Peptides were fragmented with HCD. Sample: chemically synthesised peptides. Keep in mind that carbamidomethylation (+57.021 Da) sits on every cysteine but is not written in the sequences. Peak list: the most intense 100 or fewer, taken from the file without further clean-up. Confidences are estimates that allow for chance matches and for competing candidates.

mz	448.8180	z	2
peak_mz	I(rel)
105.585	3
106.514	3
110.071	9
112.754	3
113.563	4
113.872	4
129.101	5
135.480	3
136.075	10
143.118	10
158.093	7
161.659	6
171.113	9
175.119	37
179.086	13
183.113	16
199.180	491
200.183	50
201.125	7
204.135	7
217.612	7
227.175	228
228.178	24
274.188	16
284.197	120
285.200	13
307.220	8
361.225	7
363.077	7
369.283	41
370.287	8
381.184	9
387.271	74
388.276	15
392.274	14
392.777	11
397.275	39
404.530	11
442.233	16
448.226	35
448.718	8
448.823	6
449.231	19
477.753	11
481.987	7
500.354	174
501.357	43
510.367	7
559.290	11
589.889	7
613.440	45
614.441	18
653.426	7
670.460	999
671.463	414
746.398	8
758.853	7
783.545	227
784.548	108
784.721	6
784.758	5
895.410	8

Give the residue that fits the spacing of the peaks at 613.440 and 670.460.
Here the gap is 57.020, a match for glycine (G) with its residue mass of 57.021.

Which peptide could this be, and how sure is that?
ILGLIIVR
How sure: 0.99
Could also be: none close

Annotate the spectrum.
internal LG-CO 143.118
y1-NH3 158.093
internal LG 171.113
y1 175.119
a2 199.180
a2 13C 200.183
b2 227.175
b2 13C 228.178
y2 274.188
b3 284.197
b3 13C 285.200
y5 2+ 307.220
y3 387.271
y3 13C 388.276
y7 2+ 392.274
y7 2+ 13C 392.777
y4 500.354
y4 13C 501.357
b5 510.367
y5 613.440
y5 13C 614.441
y6 670.460
y6 13C 671.463
y7 783.545
y7 13C 784.548

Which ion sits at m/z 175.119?
mz=175.119; ion=y1; description=the last residue (R), charge 1+

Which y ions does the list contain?
y1, y2, y3, y4, y5, y6 and y7.

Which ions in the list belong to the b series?
b2, b3 and b5.